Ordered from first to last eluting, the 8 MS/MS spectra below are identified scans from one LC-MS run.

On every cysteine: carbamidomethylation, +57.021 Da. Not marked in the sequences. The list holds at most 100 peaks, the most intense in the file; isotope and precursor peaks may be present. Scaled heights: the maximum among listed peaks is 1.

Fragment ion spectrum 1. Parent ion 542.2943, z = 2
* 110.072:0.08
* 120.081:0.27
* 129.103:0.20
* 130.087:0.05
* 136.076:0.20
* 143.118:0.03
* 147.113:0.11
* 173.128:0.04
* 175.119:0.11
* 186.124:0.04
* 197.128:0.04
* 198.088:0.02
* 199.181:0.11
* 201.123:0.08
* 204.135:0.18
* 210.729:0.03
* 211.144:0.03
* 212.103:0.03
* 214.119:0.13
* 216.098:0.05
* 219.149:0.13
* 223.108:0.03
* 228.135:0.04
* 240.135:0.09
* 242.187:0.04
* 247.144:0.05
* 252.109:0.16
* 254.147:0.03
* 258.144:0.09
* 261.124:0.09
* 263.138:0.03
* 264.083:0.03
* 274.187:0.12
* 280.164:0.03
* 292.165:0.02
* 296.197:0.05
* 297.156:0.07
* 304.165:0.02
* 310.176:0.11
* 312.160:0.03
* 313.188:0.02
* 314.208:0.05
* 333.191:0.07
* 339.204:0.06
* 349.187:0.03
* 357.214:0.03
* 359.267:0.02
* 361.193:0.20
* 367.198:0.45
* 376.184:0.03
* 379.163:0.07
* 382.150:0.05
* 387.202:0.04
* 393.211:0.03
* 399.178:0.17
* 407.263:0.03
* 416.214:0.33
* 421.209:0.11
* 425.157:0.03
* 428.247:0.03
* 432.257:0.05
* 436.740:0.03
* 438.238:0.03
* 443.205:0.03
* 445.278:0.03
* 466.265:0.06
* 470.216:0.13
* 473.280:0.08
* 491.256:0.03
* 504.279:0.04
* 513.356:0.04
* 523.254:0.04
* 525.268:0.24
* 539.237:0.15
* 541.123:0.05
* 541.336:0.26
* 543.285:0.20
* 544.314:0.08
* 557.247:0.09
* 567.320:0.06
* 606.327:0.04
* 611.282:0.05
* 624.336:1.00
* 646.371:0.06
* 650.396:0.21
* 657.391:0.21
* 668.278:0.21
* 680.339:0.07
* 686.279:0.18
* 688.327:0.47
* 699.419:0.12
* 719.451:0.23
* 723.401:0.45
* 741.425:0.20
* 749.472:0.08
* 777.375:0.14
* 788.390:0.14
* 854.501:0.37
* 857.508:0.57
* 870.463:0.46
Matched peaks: 120.081 imm. F | 129.103 y1-H2O | 130.087 y1-NH3 | 136.076 imm. Y | 147.113 y1 | 186.124 a3 | 204.135 y2 | 214.119 b3 | 240.135 int. VGT-H2O | 258.144 int. VGT | 304.165 int. GVF | 333.191 a4 | 349.187 y3-H2O | 357.214 int. VGTV | 361.193 b4 | 367.198 y3 | 421.209 int. GTVY | 466.265 y4 | 567.320 y5 | 606.327 y6-H2O | 624.336 y6 | 723.401 y7 | 870.463 y8
Ranked matches:
1) GGVFVGTVYGK (prob. 99%)
Likely interfering peptide: LLSLLKPDGK/2 at m/z 542.34, with 314.208 b3 | 416.214 y4 | 657.391 y6 | 857.508 y8

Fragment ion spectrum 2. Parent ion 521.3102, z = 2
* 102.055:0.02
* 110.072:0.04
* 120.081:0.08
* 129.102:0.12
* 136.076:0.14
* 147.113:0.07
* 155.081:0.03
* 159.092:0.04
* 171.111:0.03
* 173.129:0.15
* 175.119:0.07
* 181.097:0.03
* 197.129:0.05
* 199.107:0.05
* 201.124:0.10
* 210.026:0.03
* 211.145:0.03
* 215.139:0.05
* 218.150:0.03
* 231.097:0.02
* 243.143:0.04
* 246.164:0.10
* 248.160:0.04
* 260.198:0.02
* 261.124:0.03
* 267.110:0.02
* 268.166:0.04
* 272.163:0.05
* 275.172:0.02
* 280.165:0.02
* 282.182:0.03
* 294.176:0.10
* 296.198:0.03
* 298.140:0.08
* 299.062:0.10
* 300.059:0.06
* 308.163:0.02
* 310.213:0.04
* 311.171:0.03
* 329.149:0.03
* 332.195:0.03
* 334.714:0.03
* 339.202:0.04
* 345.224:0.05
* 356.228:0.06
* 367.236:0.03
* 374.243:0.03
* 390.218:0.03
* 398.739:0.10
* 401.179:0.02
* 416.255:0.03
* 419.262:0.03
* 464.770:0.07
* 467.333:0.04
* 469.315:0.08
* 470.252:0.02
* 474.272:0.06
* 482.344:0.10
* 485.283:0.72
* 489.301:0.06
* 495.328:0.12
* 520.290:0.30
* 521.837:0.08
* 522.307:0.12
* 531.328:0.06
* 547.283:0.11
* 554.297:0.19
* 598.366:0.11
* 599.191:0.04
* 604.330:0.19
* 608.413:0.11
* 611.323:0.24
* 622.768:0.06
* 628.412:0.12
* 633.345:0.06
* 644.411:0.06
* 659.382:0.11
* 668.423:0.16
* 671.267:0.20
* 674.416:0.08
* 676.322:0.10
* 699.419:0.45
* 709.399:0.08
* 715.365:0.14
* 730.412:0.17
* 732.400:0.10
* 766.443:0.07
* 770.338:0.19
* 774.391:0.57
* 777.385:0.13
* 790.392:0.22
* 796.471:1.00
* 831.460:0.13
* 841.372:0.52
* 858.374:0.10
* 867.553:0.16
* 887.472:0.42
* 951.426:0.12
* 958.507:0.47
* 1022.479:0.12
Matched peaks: 129.102 y1-H2O | 147.113 y1 | 201.124 y2-NH3 | 211.145 b2 | 218.150 y2 | 275.172 y3 | 310.213 b3 | 356.228 y4-H2O | 374.243 y4 | 464.770 y9++ | 633.345 y6 | 732.400 y7
Ranked matches:
1) IPVVCVVGAK (prob. 90%)
Likely interfering peptide: SGSTGPLAIYHEGLR/3 at m/z 519.94, with 175.119 y1 | 345.224 y3 | 611.323 y5 | 774.391 y6 | 887.472 y7 | 958.507 y8

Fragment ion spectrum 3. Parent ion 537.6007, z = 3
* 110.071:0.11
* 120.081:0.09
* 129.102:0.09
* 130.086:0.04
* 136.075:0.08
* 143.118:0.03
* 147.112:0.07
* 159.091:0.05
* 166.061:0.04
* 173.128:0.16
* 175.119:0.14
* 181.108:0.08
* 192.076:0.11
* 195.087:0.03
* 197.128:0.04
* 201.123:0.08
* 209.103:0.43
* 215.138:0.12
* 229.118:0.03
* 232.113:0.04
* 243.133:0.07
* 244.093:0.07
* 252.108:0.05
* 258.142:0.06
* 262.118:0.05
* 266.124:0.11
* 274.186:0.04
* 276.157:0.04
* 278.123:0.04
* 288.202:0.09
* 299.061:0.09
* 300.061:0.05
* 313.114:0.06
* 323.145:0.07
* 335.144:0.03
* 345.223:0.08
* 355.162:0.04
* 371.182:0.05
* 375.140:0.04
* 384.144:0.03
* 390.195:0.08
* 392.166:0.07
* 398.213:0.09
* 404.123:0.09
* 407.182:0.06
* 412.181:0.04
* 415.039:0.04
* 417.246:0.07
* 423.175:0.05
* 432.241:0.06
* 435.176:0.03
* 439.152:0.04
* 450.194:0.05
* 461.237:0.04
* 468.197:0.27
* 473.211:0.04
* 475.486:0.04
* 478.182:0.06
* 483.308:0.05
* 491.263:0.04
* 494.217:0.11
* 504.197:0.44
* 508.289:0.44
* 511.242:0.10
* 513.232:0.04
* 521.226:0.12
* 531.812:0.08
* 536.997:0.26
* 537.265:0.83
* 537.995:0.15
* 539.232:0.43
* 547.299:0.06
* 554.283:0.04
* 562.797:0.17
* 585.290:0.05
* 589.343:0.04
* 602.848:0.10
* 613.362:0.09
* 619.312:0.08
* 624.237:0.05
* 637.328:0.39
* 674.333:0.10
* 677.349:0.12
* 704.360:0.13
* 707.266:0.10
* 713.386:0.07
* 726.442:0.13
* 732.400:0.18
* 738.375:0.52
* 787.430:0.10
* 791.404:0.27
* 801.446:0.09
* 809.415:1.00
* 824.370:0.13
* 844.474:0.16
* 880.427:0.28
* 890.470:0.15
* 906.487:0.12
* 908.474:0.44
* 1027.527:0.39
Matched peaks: 136.075 imm. Y | 173.128 a2 | 175.119 y1 | 201.123 b2 | 274.186 y2 | 345.223 y3 | 404.123 int. NEC | 491.263 y4-NH3 | 508.289 y4 | 619.312 y5-H2O | 637.328 y5 | 738.375 y6 | 791.404 y7-H2O | 809.415 y7 | 890.470 y8-H2O | 908.474 y8
Ranked matches:
1) SINECVVATEYAVR (prob. 99%)

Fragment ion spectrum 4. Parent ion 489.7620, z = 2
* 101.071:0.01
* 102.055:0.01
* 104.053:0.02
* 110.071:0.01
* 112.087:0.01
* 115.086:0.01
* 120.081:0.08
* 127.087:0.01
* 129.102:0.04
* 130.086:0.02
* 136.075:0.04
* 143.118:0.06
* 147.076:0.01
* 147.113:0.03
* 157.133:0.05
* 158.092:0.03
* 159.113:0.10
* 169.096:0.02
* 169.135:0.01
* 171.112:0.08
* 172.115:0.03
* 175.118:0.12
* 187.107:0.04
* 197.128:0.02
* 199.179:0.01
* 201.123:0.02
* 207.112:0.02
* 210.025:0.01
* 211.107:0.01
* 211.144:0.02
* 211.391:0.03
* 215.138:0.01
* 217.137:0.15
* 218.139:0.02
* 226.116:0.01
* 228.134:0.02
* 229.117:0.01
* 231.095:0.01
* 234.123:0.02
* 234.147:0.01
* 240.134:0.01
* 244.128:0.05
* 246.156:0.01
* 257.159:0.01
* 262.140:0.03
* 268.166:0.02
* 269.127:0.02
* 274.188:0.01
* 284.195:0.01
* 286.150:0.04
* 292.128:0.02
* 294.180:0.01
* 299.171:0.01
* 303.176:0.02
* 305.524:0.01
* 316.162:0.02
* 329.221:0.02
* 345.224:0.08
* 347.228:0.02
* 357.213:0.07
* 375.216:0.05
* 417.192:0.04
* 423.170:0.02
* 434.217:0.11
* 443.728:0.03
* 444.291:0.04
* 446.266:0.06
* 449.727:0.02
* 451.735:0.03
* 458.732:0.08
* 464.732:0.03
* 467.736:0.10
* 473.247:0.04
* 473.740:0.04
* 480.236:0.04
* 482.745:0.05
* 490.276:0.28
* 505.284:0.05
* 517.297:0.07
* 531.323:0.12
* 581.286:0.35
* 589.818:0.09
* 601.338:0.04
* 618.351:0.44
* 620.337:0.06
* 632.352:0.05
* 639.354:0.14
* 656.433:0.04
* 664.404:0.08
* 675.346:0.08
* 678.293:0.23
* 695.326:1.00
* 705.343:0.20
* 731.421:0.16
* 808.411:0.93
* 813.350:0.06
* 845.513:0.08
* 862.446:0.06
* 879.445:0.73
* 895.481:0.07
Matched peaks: 101.071 imm. Q | 104.053 imm. M | 112.087 imm. R-NH3 | 120.081 imm. F | 143.118 a2 | 158.092 y1-NH3 | 171.112 b2 | 175.118 y1 | 228.134 int. LN | 284.195 b3 | 286.150 y2-NH3 | 299.171 int. ALN | 303.176 y2 | 417.192 y3-NH3 | 434.217 y3 | 581.286 y4 | 695.326 y5 | 808.411 y6 | 879.445 y7
Ranked matches:
1) VALNFMQR (prob. 99%)

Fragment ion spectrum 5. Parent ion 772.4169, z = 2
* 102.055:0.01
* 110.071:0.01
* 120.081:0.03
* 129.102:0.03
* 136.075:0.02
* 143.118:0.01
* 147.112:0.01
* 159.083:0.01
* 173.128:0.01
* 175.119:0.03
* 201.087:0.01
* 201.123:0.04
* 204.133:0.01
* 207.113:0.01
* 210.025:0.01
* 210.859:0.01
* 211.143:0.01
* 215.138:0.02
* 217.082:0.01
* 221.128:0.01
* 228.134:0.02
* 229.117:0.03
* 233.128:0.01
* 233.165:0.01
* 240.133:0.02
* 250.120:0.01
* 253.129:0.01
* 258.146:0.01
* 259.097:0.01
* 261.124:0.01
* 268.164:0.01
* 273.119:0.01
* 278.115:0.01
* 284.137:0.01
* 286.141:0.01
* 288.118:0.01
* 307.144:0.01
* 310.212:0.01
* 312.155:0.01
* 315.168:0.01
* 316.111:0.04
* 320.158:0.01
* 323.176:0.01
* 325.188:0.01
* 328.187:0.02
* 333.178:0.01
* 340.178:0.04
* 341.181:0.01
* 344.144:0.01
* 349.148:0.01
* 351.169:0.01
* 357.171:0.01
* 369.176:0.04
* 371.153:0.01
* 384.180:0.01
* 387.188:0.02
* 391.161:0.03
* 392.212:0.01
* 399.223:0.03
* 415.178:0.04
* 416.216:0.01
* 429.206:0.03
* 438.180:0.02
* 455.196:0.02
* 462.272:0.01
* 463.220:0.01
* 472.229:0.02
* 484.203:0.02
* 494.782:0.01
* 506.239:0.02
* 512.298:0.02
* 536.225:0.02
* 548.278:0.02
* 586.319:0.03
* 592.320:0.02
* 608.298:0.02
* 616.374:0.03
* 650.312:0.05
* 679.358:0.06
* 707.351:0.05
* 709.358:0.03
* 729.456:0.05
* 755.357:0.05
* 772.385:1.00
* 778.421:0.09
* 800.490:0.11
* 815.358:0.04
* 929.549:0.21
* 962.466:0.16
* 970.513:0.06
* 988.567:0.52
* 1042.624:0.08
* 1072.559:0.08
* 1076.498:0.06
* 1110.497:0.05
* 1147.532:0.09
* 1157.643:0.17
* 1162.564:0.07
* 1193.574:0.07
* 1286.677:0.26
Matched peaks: 102.055 a1 | 175.119 y1 | 240.133 b2-H2O | 258.146 b2 | 369.176 b3-H2O | 387.188 b3 | 484.203 b4-H2O | 616.374 y6 | 729.456 y7 | 800.490 y8 | 929.549 y9 | 1042.624 y10 | 1157.643 y11 | 1286.677 y12
Ranked matches:
1) EKEDLEAITAIVGR (prob. 99%)

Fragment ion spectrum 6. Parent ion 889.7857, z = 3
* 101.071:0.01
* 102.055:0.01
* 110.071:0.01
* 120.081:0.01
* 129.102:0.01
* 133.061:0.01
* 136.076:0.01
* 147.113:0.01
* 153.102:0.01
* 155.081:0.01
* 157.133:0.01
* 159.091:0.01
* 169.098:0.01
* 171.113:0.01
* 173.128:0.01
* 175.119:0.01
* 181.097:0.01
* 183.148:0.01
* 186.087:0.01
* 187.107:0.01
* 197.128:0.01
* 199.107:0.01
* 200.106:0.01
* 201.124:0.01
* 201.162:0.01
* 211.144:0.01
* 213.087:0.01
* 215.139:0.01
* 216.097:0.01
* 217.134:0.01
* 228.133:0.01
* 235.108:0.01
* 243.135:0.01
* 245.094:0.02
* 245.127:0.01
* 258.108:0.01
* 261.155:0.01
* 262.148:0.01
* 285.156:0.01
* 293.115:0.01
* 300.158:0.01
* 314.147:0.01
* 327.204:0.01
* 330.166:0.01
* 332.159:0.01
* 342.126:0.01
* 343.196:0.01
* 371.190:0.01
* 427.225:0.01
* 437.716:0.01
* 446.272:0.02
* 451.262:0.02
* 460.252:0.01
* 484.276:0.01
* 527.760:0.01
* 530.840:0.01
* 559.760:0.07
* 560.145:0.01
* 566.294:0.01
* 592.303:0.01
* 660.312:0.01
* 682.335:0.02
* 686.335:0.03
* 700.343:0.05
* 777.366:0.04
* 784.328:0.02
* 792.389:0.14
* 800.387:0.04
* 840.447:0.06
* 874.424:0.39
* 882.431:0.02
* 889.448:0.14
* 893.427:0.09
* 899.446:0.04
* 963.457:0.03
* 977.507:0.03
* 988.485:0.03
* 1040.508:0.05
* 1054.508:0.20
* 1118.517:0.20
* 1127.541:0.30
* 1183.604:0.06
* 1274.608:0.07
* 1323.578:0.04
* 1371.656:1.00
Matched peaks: 101.071 imm. Q | 102.055 imm. E | 120.081 imm. F | 136.076 imm. Y | 171.113 int. GL | 175.119 y1 | 181.097 int. TP-H2O | 183.148 int. IP-CO | 186.087 int. QG | 199.107 int. TP | 211.144 int. IP | 217.134 int. PF-CO | 228.133 int. QV | 235.108 int. FS | 245.127 int. PF | 285.156 int. VQG | 314.147 int. PFS-H2O | 327.204 int. QVV | 332.159 int. PFS | 451.262 y3 | 566.294 y4 | 686.335 y11++ | 792.389 y6 | 800.387 b9 | 882.431 b10-NH3 | 893.427 y7 | 899.446 b10 | 1040.508 y8 | 1127.541 y9 | 1183.604 b13 | 1274.608 y10 | 1371.656 y11
Ranked matches:
1) NGGSSGLQVVVQGIPFSFTPEDLYR (prob. 90%)

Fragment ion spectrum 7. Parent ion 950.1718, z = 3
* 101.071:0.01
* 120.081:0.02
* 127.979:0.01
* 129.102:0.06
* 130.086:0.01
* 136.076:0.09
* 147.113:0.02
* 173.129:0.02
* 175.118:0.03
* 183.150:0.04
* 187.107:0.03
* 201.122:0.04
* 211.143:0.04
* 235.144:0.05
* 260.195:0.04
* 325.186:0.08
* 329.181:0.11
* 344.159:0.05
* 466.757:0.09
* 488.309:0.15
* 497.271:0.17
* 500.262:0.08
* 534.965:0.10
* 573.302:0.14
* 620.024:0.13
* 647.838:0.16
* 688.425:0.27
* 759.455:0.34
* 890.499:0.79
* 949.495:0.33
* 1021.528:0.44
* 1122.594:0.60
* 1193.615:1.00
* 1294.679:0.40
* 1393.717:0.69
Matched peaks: 120.081 imm. F | 129.102 y1-H2O | 130.086 y1-NH3 | 136.076 imm. Y | 147.113 y1 | 173.129 int. TV-CO | 183.150 int. PI-CO | 201.122 int. TV | 211.143 int. PI | 260.195 y2 | 325.186 int. PIN | 329.181 int. TAGV | 488.309 y4 | 497.271 b5 | 573.302 int. PFTAGV | 647.838 b13++ | 688.425 y6 | 759.455 y7 | 890.499 y8 | 1021.528 y9 | 1122.594 y10 | 1193.615 y11 | 1294.679 b13 | 1393.717 b14
Ranked matches:
1) GDKPVPINPFTAGVYVATMMATVEVLK (prob. 90%)

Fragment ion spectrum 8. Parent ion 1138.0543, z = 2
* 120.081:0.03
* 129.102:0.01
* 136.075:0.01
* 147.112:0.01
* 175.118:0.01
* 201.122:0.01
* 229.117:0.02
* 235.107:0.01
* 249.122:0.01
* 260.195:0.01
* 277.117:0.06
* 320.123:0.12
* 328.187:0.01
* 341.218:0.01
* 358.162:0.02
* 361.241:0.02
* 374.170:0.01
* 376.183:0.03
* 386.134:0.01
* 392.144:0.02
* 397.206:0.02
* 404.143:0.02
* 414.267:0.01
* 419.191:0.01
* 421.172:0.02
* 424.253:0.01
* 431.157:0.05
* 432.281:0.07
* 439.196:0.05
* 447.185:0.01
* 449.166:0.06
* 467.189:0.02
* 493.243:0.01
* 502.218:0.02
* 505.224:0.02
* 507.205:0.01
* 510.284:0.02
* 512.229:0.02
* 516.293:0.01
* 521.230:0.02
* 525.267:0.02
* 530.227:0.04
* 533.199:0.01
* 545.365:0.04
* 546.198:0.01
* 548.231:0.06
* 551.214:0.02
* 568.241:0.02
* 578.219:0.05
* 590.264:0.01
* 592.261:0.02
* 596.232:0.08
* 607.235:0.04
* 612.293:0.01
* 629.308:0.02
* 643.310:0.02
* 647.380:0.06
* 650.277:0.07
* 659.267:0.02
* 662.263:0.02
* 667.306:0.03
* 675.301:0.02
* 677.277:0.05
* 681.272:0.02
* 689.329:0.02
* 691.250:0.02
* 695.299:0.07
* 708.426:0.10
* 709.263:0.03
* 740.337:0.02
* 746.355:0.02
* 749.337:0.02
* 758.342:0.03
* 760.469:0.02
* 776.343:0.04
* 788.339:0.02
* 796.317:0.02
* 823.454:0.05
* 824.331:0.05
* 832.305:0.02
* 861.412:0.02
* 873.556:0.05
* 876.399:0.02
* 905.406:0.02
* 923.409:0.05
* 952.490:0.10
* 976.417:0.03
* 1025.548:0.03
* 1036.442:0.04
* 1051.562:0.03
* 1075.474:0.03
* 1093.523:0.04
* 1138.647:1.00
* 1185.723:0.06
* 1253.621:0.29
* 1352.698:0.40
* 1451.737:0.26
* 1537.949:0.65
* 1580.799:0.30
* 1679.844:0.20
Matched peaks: 120.081 imm. F | 129.102 y1-H2O | 136.075 imm. Y | 147.112 y1 | 201.122 int. EV-CO | 229.117 int. EV | 249.122 int. FE-CO | 260.195 y2 | 277.117 int. FE | 320.123 b3 | 328.187 int. VEV | 361.241 y3 | 376.183 int. FEV | 392.144 int. DFE | 414.267 y4-H2O | 432.281 y4 | 439.196 a4 | 449.166 int. GDFE | 467.189 b4 | 505.224 int. FEVE | 507.205 int. VEDY | 545.365 y5 | 568.241 a5 | 578.219 b5-H2O | 596.232 b5 | 667.306 a6 | 695.299 b6 | 708.426 y6 | 823.454 y7 | 824.331 b7 | 905.406 b8-H2O | 923.409 b8 | 952.490 y8 | 1051.562 y9 | 1253.621 y11 | 1352.698 y12 | 1451.737 y13 | 1580.799 y14 | 1679.844 y15
Ranked matches:
1) FGDFEVEVVDSVEDYLATLK (prob. 99%)

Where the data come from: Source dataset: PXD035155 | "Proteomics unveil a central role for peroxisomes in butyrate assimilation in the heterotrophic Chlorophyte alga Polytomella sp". organism=Polytomella sp. SAG 198.80. Protease: trypsin. The instrument was Q Exactive HF.